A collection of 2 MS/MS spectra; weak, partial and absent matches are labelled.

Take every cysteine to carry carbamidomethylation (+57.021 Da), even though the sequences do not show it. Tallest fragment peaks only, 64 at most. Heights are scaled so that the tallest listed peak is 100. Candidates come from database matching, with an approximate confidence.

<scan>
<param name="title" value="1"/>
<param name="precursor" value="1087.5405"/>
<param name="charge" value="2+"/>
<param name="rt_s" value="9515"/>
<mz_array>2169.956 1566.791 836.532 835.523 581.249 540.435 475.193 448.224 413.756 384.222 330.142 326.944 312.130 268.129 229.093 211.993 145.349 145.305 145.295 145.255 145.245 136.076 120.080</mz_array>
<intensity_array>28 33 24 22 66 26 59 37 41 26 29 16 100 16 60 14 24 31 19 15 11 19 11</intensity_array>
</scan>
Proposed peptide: not identified

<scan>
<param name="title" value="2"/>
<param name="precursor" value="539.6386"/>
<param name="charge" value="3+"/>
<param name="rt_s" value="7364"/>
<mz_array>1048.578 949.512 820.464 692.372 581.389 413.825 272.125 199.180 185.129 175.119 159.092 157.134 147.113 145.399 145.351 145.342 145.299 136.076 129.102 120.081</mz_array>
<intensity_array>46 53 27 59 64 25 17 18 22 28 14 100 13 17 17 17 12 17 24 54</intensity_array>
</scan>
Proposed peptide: ALEAALVEKGEFALR
Reliability: fairly high, 90%
Mods: none
Chemical formula: C73H121N19O22
Intensity explained: 63%
Backbone bonds with an ion: 6 of 14
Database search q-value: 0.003
Matched peaks:
  120.081 imm F
  157.134 a2
  175.119 y1
  185.129 b2
  272.125 EAA internal
  692.372 y6
  820.464 y7
  949.512 y8
  1048.578 y9

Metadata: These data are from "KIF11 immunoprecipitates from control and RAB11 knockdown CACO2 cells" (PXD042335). This one is from Homo sapiens. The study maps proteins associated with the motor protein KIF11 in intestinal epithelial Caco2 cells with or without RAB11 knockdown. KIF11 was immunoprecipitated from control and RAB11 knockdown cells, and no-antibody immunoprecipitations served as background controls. Conditions of this sample: strain: Caco2; material: cell lysate immunoprecipitate; genotype: RAB11 knockdown; treatment: anti-KIF11 immunoprecipitation. enzyme=trypsin. Spectra were acquired by HCD fragmentation; the instrument was Q Exactive HF.